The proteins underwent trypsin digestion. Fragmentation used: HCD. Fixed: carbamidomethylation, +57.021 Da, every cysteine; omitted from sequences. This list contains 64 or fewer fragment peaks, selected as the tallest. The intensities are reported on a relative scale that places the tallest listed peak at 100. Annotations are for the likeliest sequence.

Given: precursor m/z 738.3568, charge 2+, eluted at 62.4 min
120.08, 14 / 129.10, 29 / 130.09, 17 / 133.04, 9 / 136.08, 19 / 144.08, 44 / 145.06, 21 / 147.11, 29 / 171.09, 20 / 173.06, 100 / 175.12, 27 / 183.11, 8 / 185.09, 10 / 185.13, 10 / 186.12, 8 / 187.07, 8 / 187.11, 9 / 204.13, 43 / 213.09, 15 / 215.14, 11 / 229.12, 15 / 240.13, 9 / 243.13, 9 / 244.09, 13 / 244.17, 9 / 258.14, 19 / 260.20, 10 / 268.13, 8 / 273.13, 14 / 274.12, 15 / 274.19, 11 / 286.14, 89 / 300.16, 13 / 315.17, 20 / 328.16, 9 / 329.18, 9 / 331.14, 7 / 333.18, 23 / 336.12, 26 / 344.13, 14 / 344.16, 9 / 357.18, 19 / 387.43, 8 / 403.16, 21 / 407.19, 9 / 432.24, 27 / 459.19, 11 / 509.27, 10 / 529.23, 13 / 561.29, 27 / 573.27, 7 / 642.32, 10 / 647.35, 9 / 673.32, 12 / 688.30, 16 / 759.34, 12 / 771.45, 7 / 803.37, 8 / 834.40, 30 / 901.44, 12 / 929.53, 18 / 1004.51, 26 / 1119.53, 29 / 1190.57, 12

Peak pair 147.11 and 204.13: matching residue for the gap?
That is a gap of 57.02, so it matches glycine (G) (residue mass 57.02).

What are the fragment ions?
147.11 (y1) | 204.13 (y2) | 333.18 (y3) | 432.24 (y4) | 561.29 (y5) | 834.40 (y7) | 1004.51 (y9) | 1119.53 (y10) | 1190.57 (y11) | 173.06 (b1) | 286.14 (b2) | 357.18 (b3) | 529.23 (b5) | 642.32 (b6) | 129.10 (y1-H2O) | 130.09 (y1-NH3) | 186.12 (y2-H2O) | 187.11 (y2-NH3) | 315.17 (y3-H2O) | 268.13 (b2-H2O) | 145.06 (a1) | 258.14 (a2) | 329.18 (a3) | 185.13 (int. IA) | 187.07 (int. AD) | 215.14 (int. LE-CO) | 229.12 (int. EV) | 243.13 (int. LE) | 244.09 (int. ADG) | 274.12 (int. LC) | 300.16 (int. IAD) | 331.14 (int. GLC) | 403.16 (int. CLE) | 133.04 (imm C(cam))

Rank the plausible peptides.
[Carbamyl]-EIADGLCLEVEGK [0.99]

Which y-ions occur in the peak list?
y1, y2, y3, y4, y5, y7, y9, y10 and y11.

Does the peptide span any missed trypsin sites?
Missed cleavages: none.

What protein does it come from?
Translationally-controlled tumor protein (TPT1, P13693), residues 22 to 34.